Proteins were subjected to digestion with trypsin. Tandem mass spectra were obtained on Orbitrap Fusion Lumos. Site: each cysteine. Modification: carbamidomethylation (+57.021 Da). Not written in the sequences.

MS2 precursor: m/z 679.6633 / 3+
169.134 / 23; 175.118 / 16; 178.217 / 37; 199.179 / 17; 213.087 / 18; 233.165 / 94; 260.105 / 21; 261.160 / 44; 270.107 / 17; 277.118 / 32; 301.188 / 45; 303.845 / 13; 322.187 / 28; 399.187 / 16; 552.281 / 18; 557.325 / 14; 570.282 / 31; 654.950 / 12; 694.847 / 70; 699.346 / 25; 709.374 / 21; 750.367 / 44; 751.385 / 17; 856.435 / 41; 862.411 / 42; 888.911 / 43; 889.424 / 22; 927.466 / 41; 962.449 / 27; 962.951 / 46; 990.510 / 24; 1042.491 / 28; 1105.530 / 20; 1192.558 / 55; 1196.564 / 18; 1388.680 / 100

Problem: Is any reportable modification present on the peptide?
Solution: No, none.

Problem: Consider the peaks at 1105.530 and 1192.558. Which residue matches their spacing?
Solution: The peaks are 87.028 apart, matching serine (S) with residue mass 87.032.

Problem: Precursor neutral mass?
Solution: 2035.968 Da, the result of (m/z minus 1.00728) times 3.

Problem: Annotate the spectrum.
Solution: 1388.680 -> y11; 233.165 -> a2; 694.847 -> y11²⁺; 1192.558 -> y9; 962.951 -> y15²⁺ M+1; 750.367 -> y12-NH3²⁺; 261.160 -> b2; 888.911 -> y14²⁺; 862.411 -> y6; 277.118 -> FE internal; 322.187 -> y2; 962.449 -> y15²⁺; 699.346 -> y5; 990.510 -> y7; 260.105 -> MQ internal; 1105.530 -> y8; 552.281 -> y4; 175.118 -> y1; 399.187 -> PVSD internal

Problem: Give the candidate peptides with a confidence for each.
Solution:
1. LFEMQPVSDKYFTEFR, very strong

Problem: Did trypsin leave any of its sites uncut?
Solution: 1, on the C-terminal side of K10.

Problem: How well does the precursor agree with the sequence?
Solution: Computed m/z 679.6644, giving -1.6 ppm error.

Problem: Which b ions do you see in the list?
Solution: b2.

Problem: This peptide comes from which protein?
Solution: Rhodopsin kinase GRK7 (GRK7, Q8WTQ7), residues 180 to 195.